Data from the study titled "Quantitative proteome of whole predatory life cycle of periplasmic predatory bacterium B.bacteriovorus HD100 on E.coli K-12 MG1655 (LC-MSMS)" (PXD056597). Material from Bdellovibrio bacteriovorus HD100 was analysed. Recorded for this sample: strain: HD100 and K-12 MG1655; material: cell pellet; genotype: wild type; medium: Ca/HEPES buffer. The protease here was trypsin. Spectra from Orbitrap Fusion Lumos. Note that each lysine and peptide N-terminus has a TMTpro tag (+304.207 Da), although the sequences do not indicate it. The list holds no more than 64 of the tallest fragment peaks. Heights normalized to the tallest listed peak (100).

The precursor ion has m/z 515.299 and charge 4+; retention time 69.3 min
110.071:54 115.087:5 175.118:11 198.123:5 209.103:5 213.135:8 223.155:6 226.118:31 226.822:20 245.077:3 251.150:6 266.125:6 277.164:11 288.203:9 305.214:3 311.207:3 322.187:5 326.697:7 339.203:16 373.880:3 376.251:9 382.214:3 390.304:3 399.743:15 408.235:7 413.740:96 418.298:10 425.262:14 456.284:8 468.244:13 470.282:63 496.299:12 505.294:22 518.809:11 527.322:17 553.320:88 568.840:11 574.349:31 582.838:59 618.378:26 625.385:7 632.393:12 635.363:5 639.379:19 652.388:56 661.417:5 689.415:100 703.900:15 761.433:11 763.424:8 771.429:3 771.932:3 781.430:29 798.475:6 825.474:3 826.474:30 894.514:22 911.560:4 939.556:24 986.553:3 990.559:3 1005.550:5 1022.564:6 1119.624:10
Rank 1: AELAHLPQLEVGAHLR
Estimated confidence: 0.99
Modifications: only the fixed ones; Theoretical neutral mass: 2057.1706 Da; Bond coverage: 15 of 15; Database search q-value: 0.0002; Organism: Bdellovibrio bacteriovorus; Residues whose order the peaks leave open: none
Peaks accounted for: [(110.071, "immonium H"), (175.118, "y1"), (198.123, "int(PQ-CO)"), (209.103, "int(AH)"), (213.135, "y3²⁺"), (223.155, "int(HL-CO)"), (226.118, "int(PQ)"), (251.150, "int(HL)"), (266.125, "int(GAH)"), (277.164, "y5²⁺"), (288.203, "y2"), (305.214, "intact tag"), (322.187, "int(LAH)"), (326.697, "y6²⁺"), (339.203, "int(LPQ)"), (373.880, "y10³⁺"), (376.251, "b1"), (382.214, "y7-H2O²⁺"), (408.235, "y3-NH3"), (413.740, "b5²⁺"), (425.262, "y3"), (468.244, "int(PQLE)"), (470.282, "b6²⁺"), (496.299, "y4"), (505.294, "b2"), (518.809, "b7²⁺"), (553.320, "y5"), (582.838, "b8²⁺"), (618.378, "b3"), (635.363, "y6-NH3"), (639.379, "b9²⁺"), (652.388, "y6"), (661.417, "a4"), (689.415, "b4"), (703.900, "b10²⁺"), (763.424, "y7-H2O"), (781.430, "y7"), (798.475, "a5"), (826.474, "b5"), (894.514, "y8"), (911.560, "a6"), (939.556, "b6"), (1005.550, "y9-NH3"), (1022.564, "y9"), (1119.624, "y10")]